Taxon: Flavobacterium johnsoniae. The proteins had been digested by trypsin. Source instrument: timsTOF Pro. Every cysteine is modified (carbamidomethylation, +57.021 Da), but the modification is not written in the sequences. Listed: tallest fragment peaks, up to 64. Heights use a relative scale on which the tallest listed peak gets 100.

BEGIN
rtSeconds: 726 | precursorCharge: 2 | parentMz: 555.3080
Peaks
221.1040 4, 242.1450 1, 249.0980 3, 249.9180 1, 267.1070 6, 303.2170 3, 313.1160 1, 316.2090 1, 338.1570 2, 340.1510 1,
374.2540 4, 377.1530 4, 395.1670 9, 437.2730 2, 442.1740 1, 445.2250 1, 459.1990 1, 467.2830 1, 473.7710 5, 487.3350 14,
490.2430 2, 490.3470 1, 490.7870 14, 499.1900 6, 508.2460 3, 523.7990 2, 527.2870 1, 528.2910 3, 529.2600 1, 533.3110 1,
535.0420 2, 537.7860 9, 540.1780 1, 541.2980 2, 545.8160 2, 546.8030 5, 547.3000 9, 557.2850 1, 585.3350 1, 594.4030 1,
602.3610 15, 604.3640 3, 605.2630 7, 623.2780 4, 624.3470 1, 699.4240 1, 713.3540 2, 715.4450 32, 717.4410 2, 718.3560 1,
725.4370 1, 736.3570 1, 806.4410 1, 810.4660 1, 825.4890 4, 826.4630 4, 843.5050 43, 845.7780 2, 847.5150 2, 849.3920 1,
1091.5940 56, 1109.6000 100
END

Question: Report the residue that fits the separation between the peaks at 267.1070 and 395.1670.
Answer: The step is 128.0600; glutamine (Q) has residue mass 128.0586 and matches it.

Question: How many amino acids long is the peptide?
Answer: 9 residues long.

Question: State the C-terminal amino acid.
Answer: The residue is arginine (R).

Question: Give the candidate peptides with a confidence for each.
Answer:
* EHQLDIAKR | confident, 99%

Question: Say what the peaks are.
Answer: 303.2170 y2; 374.2540 y3; 487.3350 y4; 602.3610 y5; 715.4450 y6; 843.5050 y7; 490.7870 y8++; 267.1070 b2; 395.1670 b3; 508.2460 b4; 623.2780 b5; 736.3570 b6; 585.3350 y5-NH3; 825.4890 y7-H2O; 249.0980 b2-H2O; 377.1530 b3-H2O; 490.2430 b4-H2O; 605.2630 b5-H2O; 718.3560 b6-H2O; 1109.6000 prec

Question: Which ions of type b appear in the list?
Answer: b2, b3, b4, b5 and b6.

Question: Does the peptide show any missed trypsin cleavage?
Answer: The enzyme failed to cut after K8, giving a count of 1.

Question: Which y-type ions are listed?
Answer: y2, y3, y4, y5, y6, y7 and y8.